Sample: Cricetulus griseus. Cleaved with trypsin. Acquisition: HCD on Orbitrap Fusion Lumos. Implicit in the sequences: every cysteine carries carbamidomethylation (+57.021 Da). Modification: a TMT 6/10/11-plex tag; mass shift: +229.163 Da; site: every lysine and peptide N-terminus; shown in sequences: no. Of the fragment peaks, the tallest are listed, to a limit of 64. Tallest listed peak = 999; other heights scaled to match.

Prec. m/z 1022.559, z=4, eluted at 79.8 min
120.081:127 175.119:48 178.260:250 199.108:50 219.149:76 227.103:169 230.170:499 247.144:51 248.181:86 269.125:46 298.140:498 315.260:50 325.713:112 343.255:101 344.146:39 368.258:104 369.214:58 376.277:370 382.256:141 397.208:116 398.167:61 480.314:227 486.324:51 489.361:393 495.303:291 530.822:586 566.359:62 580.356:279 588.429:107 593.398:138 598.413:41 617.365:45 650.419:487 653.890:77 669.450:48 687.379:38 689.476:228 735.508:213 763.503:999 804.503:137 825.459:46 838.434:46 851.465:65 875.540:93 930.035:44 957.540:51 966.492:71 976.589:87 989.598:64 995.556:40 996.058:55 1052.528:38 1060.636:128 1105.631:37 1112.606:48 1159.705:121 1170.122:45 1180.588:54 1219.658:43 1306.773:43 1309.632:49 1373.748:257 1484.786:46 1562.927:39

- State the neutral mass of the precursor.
  4086.207 Da, calculated as (m/z − 1.00728) × 4.

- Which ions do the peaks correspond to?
  y1 at 376.277, y2 at 489.361, y3 at 588.429, y4 at 689.476, y5 at 804.503, y6 at 875.540, y7 at 976.589, y8 at 1105.631, y11 at 1373.748, y11++ at 687.379, y13++ at 930.035, y14++ at 995.556, y16++ at 1112.606, y17++ at 1170.122, b1 at 343.255, b2 at 480.314, b3 at 593.398, b4 at 650.419, b4++ at 325.713, b5 at 763.503, b5++ at 382.256, b7 at 989.598, b7++ at 495.303, b8 at 1060.636, b8++ at 530.822, b9 at 1159.705, b9++ at 580.356, b10 at 1306.773, b10++ at 653.890, b13++ at 825.459, y12-NH3 at 1484.786, a1 at 315.260, a5 at 735.508, int(PE-CO) at 199.108, int(VF-CO) at 219.149, int(PE) at 227.103, int(VF) at 247.144, int(PGN) at 269.125, int(PEA) at 298.140, int(VED) at 344.146, int(GIPE) at 397.208, int(PGNE) at 398.167, int(KQ) at 486.324, int(MKQ) at 617.365, Imm-F at 120.081, tag ion at 230.170, y14++ 13C at 996.058

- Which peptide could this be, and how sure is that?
  IHLGIPEAVFVEDVDSFMKQPGNETADTVLK
Match probability: 0.99
Not ruled out: none found

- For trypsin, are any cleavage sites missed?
  1 in total, after K19.

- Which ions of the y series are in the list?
  y1, y2, y3, y4, y5, y6, y7, y8, y11, y13, y14, y16 and y17.